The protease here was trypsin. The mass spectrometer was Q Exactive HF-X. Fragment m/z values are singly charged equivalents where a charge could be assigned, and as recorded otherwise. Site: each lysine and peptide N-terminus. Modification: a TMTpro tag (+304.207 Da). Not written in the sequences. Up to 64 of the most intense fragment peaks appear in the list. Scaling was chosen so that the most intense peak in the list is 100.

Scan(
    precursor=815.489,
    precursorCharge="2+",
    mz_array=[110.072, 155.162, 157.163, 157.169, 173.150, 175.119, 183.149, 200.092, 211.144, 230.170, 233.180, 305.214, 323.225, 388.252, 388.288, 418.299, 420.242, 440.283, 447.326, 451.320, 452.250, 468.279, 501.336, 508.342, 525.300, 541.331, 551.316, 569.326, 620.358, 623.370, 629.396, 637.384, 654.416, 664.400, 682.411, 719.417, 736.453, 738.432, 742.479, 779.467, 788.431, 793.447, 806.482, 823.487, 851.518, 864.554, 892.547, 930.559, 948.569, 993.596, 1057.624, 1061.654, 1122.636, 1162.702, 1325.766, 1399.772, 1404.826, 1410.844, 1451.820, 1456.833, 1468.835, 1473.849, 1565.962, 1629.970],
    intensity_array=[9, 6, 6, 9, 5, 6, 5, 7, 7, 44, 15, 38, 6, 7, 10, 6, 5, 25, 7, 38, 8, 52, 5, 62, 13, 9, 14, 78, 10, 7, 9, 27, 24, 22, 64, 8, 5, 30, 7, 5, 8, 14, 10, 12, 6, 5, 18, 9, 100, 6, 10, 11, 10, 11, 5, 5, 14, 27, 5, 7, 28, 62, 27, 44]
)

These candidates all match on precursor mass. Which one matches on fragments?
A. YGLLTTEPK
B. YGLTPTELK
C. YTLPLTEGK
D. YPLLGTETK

C. Matched b and y ion counts: 4 for A, 4 for B, 15 for C and 4 for D.

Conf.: almost certain, 99%
Fragment matches: [(451.320, "y1"), (508.342, "y2"), (637.384, "y3"), (738.432, "y4"), (851.518, "y5"), (948.569, "y6"), (1061.654, "y7"), (1162.702, "y8"), (468.279, "b1"), (569.326, "b2"), (682.411, "b3"), (779.467, "b4"), (892.547, "b5"), (993.596, "b6"), (1122.636, "b7"), (620.358, "y3-NH3"), (930.559, "y6-H2O"), (551.316, "b2-H2O"), (664.400, "b3-H2O"), (440.283, "a1"), (541.331, "a2"), (654.416, "a3"), (864.554, "a5"), (806.482, "p-H2O++"), (1629.970, "p"), (183.149, "internal LP-CO"), (211.144, "internal LP"), (305.214, "cleaved tag")]